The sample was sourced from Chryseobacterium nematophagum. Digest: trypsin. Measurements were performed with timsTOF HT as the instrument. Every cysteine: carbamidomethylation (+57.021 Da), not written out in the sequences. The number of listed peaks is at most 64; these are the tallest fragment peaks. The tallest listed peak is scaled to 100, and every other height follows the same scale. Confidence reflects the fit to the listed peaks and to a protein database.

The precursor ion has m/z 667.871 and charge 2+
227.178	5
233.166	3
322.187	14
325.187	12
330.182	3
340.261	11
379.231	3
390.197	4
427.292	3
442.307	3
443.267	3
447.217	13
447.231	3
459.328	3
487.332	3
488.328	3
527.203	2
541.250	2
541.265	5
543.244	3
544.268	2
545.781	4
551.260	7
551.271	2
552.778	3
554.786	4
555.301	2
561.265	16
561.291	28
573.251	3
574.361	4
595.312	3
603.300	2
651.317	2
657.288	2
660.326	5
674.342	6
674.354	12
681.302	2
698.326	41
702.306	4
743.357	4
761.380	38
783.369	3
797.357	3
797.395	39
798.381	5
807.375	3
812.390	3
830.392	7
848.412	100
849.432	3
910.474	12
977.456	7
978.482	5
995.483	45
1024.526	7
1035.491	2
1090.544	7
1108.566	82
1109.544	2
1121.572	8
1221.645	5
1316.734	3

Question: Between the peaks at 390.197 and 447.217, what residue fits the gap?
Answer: The residue matching the gap of 57.020 is glycine (G), residue mass 57.021.

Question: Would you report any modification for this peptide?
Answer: Negative.

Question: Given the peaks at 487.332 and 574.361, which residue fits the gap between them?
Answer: The interval measures 87.029 and matches serine (S), residue mass 87.032.

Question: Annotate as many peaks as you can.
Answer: 390.20 y3 +NEK, 447.22 y4 +G, 561.27 y5 +N, 674.34 y6 +L, 761.38 y7 +S, 848.41 y8 +S, 995.48 y9 +F, 1108.57 y10 +L, 554.79 y10++, 1221.65 y11 +I, 227.18 b2 +LI, 340.26 b3 +L, 487.33 b4 +F, 574.36 b5 +S, 543.24 y5-H2O, 743.36 y7-H2O, 830.39 y8-H2O, 977.46 y9-H2O, 1090.54 y10-H2O, 545.78 y10-H2O++

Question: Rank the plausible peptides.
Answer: LILFSSLNGNEK
Confidence: 99%

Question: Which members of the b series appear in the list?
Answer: b2, b3, b4 and b5.

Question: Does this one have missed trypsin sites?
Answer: Missed sites: 0.